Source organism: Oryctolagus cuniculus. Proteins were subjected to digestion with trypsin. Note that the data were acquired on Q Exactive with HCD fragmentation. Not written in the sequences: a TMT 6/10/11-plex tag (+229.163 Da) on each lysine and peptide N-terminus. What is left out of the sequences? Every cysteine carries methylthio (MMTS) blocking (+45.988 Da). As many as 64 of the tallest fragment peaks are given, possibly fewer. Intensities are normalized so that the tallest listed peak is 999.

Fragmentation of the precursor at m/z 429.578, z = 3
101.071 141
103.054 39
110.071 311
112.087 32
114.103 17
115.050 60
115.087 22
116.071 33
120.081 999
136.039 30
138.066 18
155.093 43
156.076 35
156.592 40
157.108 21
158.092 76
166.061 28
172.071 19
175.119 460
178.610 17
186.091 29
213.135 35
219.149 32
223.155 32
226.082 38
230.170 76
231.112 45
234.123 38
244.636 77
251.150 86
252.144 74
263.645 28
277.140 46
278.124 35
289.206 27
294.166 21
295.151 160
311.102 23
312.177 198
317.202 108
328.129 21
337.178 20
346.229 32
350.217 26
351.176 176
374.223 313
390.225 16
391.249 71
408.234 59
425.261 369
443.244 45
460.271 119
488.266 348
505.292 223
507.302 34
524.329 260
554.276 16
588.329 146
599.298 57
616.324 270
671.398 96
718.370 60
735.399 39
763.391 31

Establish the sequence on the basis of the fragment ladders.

At charge 3+, a precursor m/z of 429.578 gives a neutral mass of 1285.712 Da.

y fragments, read from the C-terminus, starting with one water and one proton (19.018):
y1 175.119: +156.101 = R
y2 312.177: +137.058 = H
y3 425.261: +113.084 = L/I
y4 524.329: +99.068 = V
y5 671.398: +147.069 = F
Subtracting the last y ion from MH+: 615.32 = residues left unassigned

Starting from a proton (1.007), the b series reads from the N-terminus:
b1 317.202: +316.195 = S with the terminal +229.16
b2 374.223: +57.021 = G
b3 488.266: +114.043 = N
b4 616.324: +128.058 = Q
b5 763.391: +147.067 = F

The peptide assignment is SGNQFVLHR, for which the calculated mass is 1285.709 Da. Caveat: nothing in these steps tells L from I.

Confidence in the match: secure
Peaks accounted for: y1 at 175.119, y2 at 312.177, y2(2+) at 156.592, y3 at 425.261, y3(2+) at 213.135, y4 at 524.329, y5 at 671.398, b1 at 317.202, b2 at 374.223, b3 at 488.266, b4 at 616.324, b5 at 763.391, y1-18 at 157.108, y1-17 at 158.092, y2-18 at 294.166, y2-17 at 295.151, y3-17 at 408.234, y4-17 at 507.302, b4-17 at 599.298, a1 at 289.206, a2 at 346.229, a3 at 460.271, a4 at 588.329, a5 at 735.399, internal-GN at 172.071, internal-LH-28 at 223.155, internal-LH at 251.150, internal-VLH at 350.217, immonium Q at 101.071, immonium H at 110.071, immonium R-17 at 112.087, immonium F at 120.081, intact tag at 230.170